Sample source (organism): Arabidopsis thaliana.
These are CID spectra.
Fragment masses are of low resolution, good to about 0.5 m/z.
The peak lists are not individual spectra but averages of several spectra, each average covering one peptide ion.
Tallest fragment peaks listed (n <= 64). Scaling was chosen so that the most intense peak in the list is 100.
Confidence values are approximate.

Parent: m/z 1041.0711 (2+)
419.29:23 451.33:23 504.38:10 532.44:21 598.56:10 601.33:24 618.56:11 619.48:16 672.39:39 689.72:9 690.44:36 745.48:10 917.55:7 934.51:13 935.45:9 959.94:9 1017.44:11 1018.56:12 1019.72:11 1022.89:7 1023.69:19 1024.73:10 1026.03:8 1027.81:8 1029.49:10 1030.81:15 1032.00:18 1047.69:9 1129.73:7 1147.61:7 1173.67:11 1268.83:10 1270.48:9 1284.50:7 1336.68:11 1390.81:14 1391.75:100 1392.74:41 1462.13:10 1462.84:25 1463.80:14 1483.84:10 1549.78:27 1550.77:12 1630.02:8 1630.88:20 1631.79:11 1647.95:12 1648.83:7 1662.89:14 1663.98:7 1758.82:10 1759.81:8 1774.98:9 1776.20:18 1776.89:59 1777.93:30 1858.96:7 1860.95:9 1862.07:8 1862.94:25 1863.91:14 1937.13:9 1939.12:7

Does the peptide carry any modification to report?
Yes, an iTRAQ 8-plex tag on the N-terminus, carbamidomethylation on C8 and an iTRAQ 8-plex tag on K12.

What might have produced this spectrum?
(+304.21)-NLSAPFIC(+57.02)EFFK(+304.21) (99%)

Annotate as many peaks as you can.
451.33 (y1), 598.56 (y2), 745.48 (y3), 1147.61 (y6), 1391.75 (y8), 1462.84 (y9), 1549.78 (y10), 1662.89 (y11), 419.29 (b1), 532.44 (b2), 619.48 (b3), 690.44 (b4), 934.51 (b6), 1047.69 (b7), 1336.68 (b9), 1483.84 (b10), 1630.88 (b11), 1017.44 (y5-NH3), 1129.73 (y6-H2O), 601.33 (b3-H2O), 672.39 (b4-H2O), 917.55 (b6-NH3), 504.38 (a2), 1032.00 (precursor-H2O++), 935.45 (b6 isotope), 1392.74 (y8 isotope), 1463.80 (y9 isotope), 1550.77 (y10 isotope), 1631.79 (b11 isotope), 1663.98 (y11 isotope)

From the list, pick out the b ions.
b1, b2, b3, b4, b6, b7, b9, b10 and b11.

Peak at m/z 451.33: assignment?
m/z 451.33 is y1: the last residue (K), charge 1+.